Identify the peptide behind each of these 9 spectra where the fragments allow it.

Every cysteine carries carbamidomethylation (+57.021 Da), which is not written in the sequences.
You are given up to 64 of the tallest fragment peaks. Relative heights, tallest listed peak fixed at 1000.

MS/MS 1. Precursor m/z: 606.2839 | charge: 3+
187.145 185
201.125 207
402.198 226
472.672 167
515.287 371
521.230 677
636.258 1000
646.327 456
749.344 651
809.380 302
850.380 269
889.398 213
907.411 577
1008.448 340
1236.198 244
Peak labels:
y(3) 521.230
y(4) 636.258
y(5) 749.344
y(6) 850.380
y(7) 907.411
y(8) 1008.448
b(4) 402.198
b(5) 515.287
b(6) 646.327
b(7) 809.380
y(7)-H2O 889.398
Interpretation: KGTDIMYTGTLDCWR [near certain]
Modified residues: only the fixed ones
Calculated mass: 1815.8284 Da
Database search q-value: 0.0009
Order not shown by the fragments: K1-D4, C13-R15

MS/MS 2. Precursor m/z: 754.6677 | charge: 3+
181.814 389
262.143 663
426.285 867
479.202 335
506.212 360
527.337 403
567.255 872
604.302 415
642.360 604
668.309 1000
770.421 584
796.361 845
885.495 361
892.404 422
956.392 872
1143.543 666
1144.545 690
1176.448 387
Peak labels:
y(5) 567.255
y(6) 668.309
y(7) 796.361
y(8) 956.392
b(4) 426.285
b(5) 527.337
b(6) 642.360
b(7) 770.421
b(11) 1143.543
y(8)-CH4SO 892.404
b(11) M+1 1144.545
Interpretation: RGVITDQNSDGYCQTGTM[Oxidation]SR [very likely]
Modified residues: oxidation on M18
Calculated mass: 2260.9801 Da
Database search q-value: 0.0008
Order not shown by the fragments: R1-I4, N8-G11, G16-R20

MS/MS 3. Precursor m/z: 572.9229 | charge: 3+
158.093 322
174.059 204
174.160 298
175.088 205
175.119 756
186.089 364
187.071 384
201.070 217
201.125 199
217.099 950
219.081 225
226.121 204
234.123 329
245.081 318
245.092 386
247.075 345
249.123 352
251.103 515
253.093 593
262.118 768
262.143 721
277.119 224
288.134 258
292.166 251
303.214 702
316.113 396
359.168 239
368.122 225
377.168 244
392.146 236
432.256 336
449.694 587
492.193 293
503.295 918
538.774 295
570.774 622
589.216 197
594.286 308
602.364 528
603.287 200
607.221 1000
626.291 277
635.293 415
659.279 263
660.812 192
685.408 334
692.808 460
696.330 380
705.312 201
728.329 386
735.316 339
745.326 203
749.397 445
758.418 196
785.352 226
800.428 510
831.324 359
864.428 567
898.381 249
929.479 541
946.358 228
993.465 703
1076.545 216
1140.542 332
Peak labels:
y(1) 175.119
y(2) 303.214
y(3) 432.256
y(4) 503.295
y(5) 602.364
y(6) 749.397
y(7) 864.428
y(8) 993.465
y(9) 1140.542
y(9)²⁺ 570.774
y(10)²⁺ 635.293
y(11)²⁺ 692.808
y(12)²⁺ 728.329
y(13)²⁺ 785.352
b(2) 262.118
y(1)-NH3 158.093
y(7)-CH4SO 800.428
y(9)-CH4SO 1076.545
y(9)-CH4SO²⁺ 538.774
y(10)-H2O²⁺ 626.291
y(11)-CH4SO²⁺ 660.812
y(12)-CH4SO²⁺ 696.330
b(2)-NH3 245.092
a(2) 234.123
internal ADE 316.113
internal DEF 392.146
Interpretation: FNADEFEDM[Oxidation]VAEKR [near certain]
Modified residues: oxidation on M9
Calculated mass: 1715.7461 Da
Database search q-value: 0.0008
Order not shown by the fragments: none

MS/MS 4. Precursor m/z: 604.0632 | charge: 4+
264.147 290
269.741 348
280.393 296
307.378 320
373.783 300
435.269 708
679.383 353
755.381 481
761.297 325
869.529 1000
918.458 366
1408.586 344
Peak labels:
y(7) 869.529
y(7)²⁺ 435.269
b(6) 755.381
b(7) 918.458
Interpretation: QRQNLDYNYYSVPIQIKDR [toss-up]

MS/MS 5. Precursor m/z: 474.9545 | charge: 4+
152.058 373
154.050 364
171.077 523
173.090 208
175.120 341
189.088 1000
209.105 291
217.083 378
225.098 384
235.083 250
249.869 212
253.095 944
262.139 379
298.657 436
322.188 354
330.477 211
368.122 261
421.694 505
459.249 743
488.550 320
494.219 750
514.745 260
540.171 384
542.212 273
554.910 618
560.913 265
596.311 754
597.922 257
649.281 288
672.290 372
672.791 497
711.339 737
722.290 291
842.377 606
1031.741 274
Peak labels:
y(1) 175.120
y(2) 322.188
y(3) 459.249
y(4) 596.311
y(4)²⁺ 298.657
y(5) 711.339
y(6) 842.377
y(6)²⁺ 421.694
y(8)²⁺ 514.745
y(11)²⁺ 672.290
y(12)³⁺ 494.219
y(14)³⁺ 560.913
b(2) 217.083
a(2) 189.088
internal AH 209.105
internal DH-CO 225.098
internal DH 253.095
y(11)²⁺ M+1 672.791
Interpretation: SEEAHAEDSVMDHHFR [near certain]
Modified residues: none
Calculated mass: 1895.7857 Da
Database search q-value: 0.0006
Order not shown by the fragments: S1-E2, E3-A4, A6-D8, S9-V10

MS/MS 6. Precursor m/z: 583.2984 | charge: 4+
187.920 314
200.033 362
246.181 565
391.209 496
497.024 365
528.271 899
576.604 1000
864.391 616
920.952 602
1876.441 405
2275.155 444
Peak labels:
y(2) 246.181
b(3) 391.209
b(4) 528.271
b(15)²⁺ 864.391
b(15)³⁺ 576.604
b(16)²⁺ 920.952
Interpretation: SFRHPGYSTQTHVNDLMLVK [very likely]
Modified residues: none
Calculated mass: 2329.1637 Da
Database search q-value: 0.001
Order not shown by the fragments: S1-R3, P5-D15, M17-L18, V19-K20

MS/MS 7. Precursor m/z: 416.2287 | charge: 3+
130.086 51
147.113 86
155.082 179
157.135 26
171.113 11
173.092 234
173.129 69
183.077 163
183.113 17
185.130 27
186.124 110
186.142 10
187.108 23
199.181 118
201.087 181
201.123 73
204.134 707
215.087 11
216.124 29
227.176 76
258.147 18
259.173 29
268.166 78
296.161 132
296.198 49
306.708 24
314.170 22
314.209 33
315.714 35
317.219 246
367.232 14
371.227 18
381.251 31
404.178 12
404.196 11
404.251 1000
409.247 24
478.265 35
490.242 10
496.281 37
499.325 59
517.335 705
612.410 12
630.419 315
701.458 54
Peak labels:
y(1) 147.113
y(3) 404.251
y(4) 517.335
y(4)²⁺ 259.173
y(5) 630.419
y(5)²⁺ 315.714
b(2) 201.123
y(1)-NH3 130.086
y(4)-H2O 499.325
y(5)-H2O 612.410
y(5)-H2O²⁺ 306.708
b(2)-H2O 183.113
a(2) 173.129
internal LL-CO 199.181
internal LL 227.176
internal EK 258.147
internal LEK 371.227
Interpretation: SIDWDLLEKK [near certain]
Modified residues: none
Calculated mass: 1245.6605 Da
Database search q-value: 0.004
Order not shown by the fragments: S1-I2, D3-D5, E8-K9

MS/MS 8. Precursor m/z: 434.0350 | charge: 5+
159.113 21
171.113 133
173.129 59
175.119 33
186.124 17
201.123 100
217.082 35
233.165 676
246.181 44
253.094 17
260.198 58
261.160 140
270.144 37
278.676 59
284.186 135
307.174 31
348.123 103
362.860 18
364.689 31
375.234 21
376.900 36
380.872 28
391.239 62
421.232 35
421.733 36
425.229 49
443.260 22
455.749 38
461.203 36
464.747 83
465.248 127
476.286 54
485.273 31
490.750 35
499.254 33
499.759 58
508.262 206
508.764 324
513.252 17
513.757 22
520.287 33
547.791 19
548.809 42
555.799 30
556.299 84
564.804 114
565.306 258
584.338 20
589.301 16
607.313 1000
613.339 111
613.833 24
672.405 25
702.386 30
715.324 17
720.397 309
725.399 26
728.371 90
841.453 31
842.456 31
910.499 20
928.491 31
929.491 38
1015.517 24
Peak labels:
y(2) 246.181
y(7) 725.399
y(9) 910.499
y(11)²⁺ 548.809
y(12)²⁺ 613.339
y(16)²⁺ 841.453
b(2) 171.113
b(5) 485.273
b(6) 584.338
Interpretation: LGKDAVEDLESVGKGAVHDVK [very likely]
Modified residues: none
Calculated mass: 2165.1328 Da
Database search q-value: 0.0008
Order not shown by the fragments: L1-G2, K3-A5, E7-L9, S11-V12, G13-K14, G15-D19, V20-K21
Apparently also in the isolation window: GLLSSLDHTSIR (3+, m/z 433.58): y(1) 175.119, y(3) 375.234, y(4) 476.286, y(6) 728.371, y(8) 928.491, y(9) 1015.517

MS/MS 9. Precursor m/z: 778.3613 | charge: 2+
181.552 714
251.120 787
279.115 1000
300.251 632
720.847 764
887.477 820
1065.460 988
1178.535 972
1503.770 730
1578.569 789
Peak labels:
y(9) 1065.460
y(10) 1178.535
b(2) 279.115
a(2) 251.120
Interpretation: MFVLDEADEMLSR [very likely]
Modified residues: none
Calculated mass: 1554.7058 Da
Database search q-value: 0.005
Order not shown by the fragments: M1-F2, D5-R13

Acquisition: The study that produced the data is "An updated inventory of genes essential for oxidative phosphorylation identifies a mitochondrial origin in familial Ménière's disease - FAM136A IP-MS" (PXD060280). The sample originates from Homo sapiens. The digest was prepared with trypsin. Instrument: Orbitrap Exploris 480, HCD.